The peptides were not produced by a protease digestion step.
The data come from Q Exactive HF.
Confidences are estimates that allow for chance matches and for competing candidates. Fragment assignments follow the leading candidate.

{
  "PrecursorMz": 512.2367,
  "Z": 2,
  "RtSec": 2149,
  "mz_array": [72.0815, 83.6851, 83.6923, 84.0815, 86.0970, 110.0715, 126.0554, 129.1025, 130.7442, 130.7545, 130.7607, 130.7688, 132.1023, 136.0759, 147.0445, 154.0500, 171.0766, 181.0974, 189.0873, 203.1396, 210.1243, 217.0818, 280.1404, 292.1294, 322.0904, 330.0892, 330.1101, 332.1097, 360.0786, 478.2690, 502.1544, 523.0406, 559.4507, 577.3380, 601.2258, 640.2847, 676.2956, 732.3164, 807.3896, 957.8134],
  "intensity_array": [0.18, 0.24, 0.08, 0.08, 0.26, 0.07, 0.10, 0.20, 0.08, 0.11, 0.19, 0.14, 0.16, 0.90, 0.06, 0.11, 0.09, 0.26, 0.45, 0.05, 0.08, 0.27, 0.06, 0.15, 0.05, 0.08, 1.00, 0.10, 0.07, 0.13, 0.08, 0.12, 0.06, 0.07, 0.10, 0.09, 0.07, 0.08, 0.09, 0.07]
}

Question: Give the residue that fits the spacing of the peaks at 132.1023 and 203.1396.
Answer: It works out to 71.0373, which fits alanine (A) (residue mass 71.0371).

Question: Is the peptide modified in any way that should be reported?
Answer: The answer is yes: oxidation on M7.

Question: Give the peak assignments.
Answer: 72.0815 = imm(V) | 84.0815 = imm(K-NH3) | 86.0970 = imm(L/I) | 132.1023 = y1 | 189.0873 = a2 | 203.1396 = y2 | 217.0818 = b2 | 332.1097 = b3 | 478.2690 = y4 | 577.3380 = y5 | 807.3896 = y7

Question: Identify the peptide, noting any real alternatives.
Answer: SEDDVKM[+15.9949]AL
Estimated confidence: secure, 99%
Runners-up: n/a